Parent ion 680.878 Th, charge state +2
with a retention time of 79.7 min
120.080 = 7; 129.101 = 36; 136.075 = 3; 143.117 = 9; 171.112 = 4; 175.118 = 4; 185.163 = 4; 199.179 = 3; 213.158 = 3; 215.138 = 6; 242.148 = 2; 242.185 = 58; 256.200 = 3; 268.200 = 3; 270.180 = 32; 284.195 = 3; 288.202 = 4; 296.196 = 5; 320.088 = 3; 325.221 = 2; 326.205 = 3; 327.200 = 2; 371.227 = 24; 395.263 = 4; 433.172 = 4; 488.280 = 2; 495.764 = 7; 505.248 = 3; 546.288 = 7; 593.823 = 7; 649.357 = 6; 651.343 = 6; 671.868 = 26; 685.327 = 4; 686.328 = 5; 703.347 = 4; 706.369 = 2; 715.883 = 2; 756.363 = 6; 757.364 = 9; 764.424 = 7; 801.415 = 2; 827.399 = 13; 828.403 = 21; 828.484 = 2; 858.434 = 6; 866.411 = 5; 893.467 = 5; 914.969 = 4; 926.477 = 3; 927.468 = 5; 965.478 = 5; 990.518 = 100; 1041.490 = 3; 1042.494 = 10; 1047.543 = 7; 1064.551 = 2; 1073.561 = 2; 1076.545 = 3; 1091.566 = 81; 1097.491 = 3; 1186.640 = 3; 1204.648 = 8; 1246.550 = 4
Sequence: [Carbamidomethyl]-VLTPELYAELR, probability 75%; or anything else, probability 25%
Neutral mass: 1359.741 Da
Peak assignments: 175.118 (y1) | 288.202 (y2) | 488.280 (y4) | 651.343 (y5) | 764.424 (y6) | 893.467 (y7) | 990.518 (y8) | 495.764 (y8++) | 1091.566 (y9) | 546.288 (y9++) | 1204.648 (y10) | 270.180 (b2) | 371.227 (b3) | 593.823 (y10-H2O++) | 129.101 (a1) | 242.185 (a2) | 671.868 (precursor-H2O++) | 215.138 (internal-LT) | 136.075 (imm(Y))

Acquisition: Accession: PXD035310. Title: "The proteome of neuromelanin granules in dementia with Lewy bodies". Organism(s): Homo sapiens. The peptides result from digestion with trypsin. Instrument = Orbitrap Fusion Lumos; fragmentation = HCD.